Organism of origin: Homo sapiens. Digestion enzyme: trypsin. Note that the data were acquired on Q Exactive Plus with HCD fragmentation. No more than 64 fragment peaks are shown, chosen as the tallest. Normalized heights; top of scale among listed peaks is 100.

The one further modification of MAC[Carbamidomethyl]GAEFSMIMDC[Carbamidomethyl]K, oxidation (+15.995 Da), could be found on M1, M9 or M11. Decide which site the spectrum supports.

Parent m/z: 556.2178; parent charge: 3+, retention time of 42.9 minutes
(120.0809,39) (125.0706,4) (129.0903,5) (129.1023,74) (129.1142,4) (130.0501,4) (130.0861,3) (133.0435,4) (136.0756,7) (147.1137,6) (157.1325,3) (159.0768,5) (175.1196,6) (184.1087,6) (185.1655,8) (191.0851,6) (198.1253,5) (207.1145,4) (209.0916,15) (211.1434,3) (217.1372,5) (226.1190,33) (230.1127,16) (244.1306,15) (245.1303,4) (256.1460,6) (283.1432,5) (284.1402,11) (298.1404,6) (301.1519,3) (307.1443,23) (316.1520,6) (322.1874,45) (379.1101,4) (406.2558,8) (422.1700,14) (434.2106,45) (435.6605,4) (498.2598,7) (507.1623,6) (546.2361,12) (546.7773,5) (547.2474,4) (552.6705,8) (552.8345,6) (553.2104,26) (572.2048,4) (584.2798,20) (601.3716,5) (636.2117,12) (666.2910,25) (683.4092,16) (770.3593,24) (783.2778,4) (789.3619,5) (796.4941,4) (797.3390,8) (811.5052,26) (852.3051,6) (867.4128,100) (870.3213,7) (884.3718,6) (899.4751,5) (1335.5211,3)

ion(s): b6 at 636.2117, y6 at 797.3390 and b8 at 870.3213 | fits: M1 | does not fit: M9. y4 at 553.2104, b6 at 636.2117 and y5 at 666.2910: consistent with M1, not with M11. So it is M1: M[Oxidation]AC[Carbamidomethyl]GAEFSMIMDC[Carbamidomethyl]K.

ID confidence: 0.99
Fragment annotation: 120.0809 (imm F) | 129.1023 (y1-H2O) | 130.0861 (y1-NH3) | 133.0435 (imm C(cam)) | 147.1137 (y1) | 191.0851 (a2) | 307.1443 (y2) | 379.1101 (b3) | 422.1700 (y3) | 507.1623 (b5) | 553.2104 (y4) | 636.2117 (b6) | 666.2910 (y5) | 783.2778 (b7) | 797.3390 (y6) | 852.3051 (b8-H2O) | 870.3213 (b8) | 884.3718 (y7)